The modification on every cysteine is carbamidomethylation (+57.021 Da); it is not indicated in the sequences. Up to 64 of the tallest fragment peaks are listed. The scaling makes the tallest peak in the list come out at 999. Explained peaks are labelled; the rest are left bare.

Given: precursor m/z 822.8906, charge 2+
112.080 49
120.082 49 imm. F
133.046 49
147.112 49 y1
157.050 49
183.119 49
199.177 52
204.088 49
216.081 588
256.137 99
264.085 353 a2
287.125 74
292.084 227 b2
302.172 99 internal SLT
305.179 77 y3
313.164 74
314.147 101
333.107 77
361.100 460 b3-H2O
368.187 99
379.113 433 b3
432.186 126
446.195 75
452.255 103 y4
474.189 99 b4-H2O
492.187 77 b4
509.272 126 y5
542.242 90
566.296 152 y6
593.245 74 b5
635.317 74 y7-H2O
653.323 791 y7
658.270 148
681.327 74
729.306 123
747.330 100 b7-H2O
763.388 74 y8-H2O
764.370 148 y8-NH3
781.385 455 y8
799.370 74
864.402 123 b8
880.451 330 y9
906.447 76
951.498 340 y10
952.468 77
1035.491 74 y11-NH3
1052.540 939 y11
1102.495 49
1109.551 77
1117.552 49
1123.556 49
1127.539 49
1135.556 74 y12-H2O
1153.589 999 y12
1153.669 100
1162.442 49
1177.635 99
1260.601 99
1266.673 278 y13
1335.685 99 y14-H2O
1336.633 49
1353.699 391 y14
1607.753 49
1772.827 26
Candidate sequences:
#1 CMSLTTAVQSGGFSAK | confident, 99%
Modifications: only the fixed ones
Calculated mass: 1643.7647 Da
Bonds covered: 13 of 15
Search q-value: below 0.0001
Residues the ladder does not order: C1-M2, S14-A15

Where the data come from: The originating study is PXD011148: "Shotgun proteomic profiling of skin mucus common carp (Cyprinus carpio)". This one is from Cyprinus carpio. Recorded for this sample: material: skin mucus; treatment: Ichthyophthirius multifiliis exposure by cohabitation; time: 9 days post-exposure; group: exposed 9 days. The proteins underwent trypsin digestion. Acquisition instrument: TripleTOF 5600.